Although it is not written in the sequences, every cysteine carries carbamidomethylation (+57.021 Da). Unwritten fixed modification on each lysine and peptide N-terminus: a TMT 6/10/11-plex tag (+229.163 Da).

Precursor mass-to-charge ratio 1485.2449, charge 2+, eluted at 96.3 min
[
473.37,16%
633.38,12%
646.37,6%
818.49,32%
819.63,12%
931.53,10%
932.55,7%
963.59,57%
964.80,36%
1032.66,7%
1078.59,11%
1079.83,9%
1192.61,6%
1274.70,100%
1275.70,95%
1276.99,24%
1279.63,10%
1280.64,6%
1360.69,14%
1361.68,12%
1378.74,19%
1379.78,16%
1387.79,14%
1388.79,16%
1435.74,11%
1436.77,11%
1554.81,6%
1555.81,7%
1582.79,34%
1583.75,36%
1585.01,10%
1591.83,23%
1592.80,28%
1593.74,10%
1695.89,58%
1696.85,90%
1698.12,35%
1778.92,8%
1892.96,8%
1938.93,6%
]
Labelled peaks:
y(2) +PK: 473.37
y(3) +C: 633.38
y(6) +GCI: 963.59
y(7) +D: 1078.59
y(9) +PV: 1274.70
y(10) +I: 1387.79
y(12) +GF: 1591.83
b(4): 646.37
b(6) +GD: 818.49
b(7) +I: 931.53
b(8) +T: 1032.66
b(9) +C: 1192.61
b(10) +S: 1279.63
b(11) +V: 1378.74
b(12) +G: 1435.74
b(13) +F: 1582.79
b(14) +I: 1695.89
b(11)-H2O: 1360.69
a(13): 1554.81
b(6) 13C: 819.63
b(7) 13C: 932.55
y(9) 13C: 1275.70
b(10) 13C: 1280.64
b(11)-H2O 13C: 1361.68
b(11) 13C: 1379.78
b(12) 13C: 1436.77
b(13) 13C: 1583.75
y(12) 13C: 1592.80
Assignment: SLSEGDITCSVGFIPVDGCICPK (prob. 99%)
PTMs: only the fixed ones
Monoisotopic mass: 2968.4750 Da
Error: +0.1 ppm
Cleavages seen: 14 of 22
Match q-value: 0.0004
Measured neutral mass: 2968.475 Da

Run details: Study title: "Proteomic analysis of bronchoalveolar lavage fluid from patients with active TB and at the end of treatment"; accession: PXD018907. Sample organism: Homo sapiens. Exploratory study of the host proteome in bronchoalveolar lavage fluid supernatant from tuberculosis patients, comparing active pretreatment TB cases with clinically cured patients at the end of standard 6-month therapy (one of whom later relapsed). All ten patient samples were multiplexed in a single TMT 10-plex set and fractionated into 10 fractions before LC-MS. The sample: material: bronchoalveolar lavage fluid supernatant; mixed groups: active TB pretreatment and end of treatment in one TMT set; extract: albumin and IgG depleted, C18 StageTip fractionated peptides; fraction: fraction 6. Protease used: trypsin. These are CID spectra acquired on Orbitrap Fusion Lumos. The fragment scans are low resolution (about ±0.5 m/z).